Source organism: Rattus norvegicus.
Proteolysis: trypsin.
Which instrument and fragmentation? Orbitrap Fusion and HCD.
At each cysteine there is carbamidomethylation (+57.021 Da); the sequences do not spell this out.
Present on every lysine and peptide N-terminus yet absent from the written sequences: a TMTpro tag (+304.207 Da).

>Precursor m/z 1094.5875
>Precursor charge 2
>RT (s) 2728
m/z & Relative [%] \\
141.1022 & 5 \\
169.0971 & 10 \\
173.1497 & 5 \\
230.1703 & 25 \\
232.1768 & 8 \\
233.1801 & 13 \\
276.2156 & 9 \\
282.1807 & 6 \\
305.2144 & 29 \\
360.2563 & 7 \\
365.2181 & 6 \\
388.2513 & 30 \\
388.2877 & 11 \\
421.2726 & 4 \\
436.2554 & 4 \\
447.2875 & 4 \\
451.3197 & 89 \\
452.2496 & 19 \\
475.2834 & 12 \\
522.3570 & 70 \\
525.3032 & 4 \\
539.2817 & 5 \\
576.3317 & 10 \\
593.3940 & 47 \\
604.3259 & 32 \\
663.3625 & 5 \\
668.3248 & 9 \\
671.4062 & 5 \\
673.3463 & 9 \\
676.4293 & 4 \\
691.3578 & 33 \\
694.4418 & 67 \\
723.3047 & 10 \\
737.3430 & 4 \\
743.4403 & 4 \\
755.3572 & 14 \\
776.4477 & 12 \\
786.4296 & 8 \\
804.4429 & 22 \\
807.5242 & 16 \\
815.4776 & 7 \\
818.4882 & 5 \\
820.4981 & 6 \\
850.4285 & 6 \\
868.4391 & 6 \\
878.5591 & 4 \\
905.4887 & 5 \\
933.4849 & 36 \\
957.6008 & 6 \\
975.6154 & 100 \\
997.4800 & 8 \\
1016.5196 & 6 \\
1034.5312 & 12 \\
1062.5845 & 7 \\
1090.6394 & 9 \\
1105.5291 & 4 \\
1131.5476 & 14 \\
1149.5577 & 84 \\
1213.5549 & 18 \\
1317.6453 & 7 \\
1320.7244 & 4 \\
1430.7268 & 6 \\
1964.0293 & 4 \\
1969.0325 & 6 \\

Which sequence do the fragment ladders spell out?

Precursor record: m/z 1094.5875 | charge 2+ | neutral mass 2187.160 Da.

y fragments, read from the C-terminus, starting with one water and one proton (19.018):
y1 451.3197: +432.3019 = K(+304.21)
y2 522.3570: +71.0373 = A
y3 593.3940: +71.0370 = A
y4 694.4418: +101.0478 = T
y5 807.5242: +113.0824 = L/I
y6 878.5591: +71.0349 = A
y7 975.6154: +97.0563 = P
y8 1090.6394: +115.0240 = D
y10 1320.7244: +230.0850 = maybe E + T; order not shown
From: last y ion; to: whole peptide (MH+); difference: 867.44 = a stretch that the mass alone does not identify

b series read N-terminus first; origin at a proton (1.007):
b1 452.2496: +451.2423 = M(+15.99) with the terminal +304.21
b2 539.2817: +87.0321 = S
b3 668.3248: +129.0431 = E
b4 755.3572: +87.0324 = S
b5 868.4391: +113.0819 = L/I
b6 997.4800: +129.0409 = E
b8 1213.5549: +216.0749 = maybe D + T, or E + S; order not shown

Joining the ladders at b 997.4800 and y 1090.6394: 101.06 = T

M[+15.9949]SESLETDPAITAAK, calculated mass 2187.159 Da, is the peptide that was matched. The mass differences alone cannot distinguish L from I.

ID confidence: 99%
Ion assignments: 141.1022 [internal PA-CO] | 169.0971 [internal PA] | 282.1807 [internal PAI] | 305.2144 [tag ion] | 451.3197 [y1] | 452.2496 [b1] | 475.2834 [b2-CH4SO] | 522.3570 [y2] | 525.3032 [internal PAITAA] | 539.2817 [b2] | 593.3940 [y3] | 604.3259 [b3-CH4SO] | 668.3248 [b3] | 676.4293 [y4-H2O] | 691.3578 [b4-CH4SO] | 694.4418 [y4] | 737.3430 [b4-H2O] | 755.3572 [b4] | 804.4429 [b5-CH4SO] | 807.5242 [y5] | 850.4285 [b5-H2O] | 868.4391 [b5] | 878.5591 [y6] | 933.4849 [b6-CH4SO] | 957.6008 [y7-H2O] | 975.6154 [y7] | 997.4800 [b6] | 1034.5312 [b7-CH4SO] | 1062.5845 [precursor-CH4SO 2+] | 1090.6394 [y8] | 1149.5577 [b8-CH4SO] | 1213.5549 [b8] | 1317.6453 [b10-CH4SO] | 1320.7244 [y10] | 1430.7268 [b11-CH4SO]